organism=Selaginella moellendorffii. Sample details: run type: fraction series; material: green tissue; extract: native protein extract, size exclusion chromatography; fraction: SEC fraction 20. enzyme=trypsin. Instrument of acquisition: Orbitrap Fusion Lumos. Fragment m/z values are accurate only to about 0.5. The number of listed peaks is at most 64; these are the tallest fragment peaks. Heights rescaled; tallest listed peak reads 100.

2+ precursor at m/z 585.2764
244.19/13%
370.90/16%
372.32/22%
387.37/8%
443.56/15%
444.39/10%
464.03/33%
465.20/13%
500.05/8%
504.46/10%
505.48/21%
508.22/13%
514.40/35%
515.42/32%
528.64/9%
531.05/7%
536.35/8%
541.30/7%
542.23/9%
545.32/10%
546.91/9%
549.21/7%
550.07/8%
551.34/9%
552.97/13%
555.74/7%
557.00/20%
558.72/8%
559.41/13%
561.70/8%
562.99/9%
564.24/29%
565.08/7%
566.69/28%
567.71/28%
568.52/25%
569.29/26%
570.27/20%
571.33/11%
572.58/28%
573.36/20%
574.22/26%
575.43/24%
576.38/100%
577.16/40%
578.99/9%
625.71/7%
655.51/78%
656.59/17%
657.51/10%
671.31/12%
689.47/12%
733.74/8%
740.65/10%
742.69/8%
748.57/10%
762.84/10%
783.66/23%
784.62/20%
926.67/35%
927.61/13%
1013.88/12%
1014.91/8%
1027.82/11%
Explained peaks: 244.19 [y2], 372.32 [y4], 655.51 [y7], 783.66 [y8], 1027.82 [y10], 514.40 [y10^2], 550.07 [y11^2], 387.37 [b4], 926.67 [b10], 576.38 [precursor-H2O^2], 656.59 [y7+i], 927.61 [b10+i]
Potential peptides:
1) AADEQAPDGAPK: near certain
Modified residues: none
Precursor error: +1.9 ppm
Intensity explained: 32%
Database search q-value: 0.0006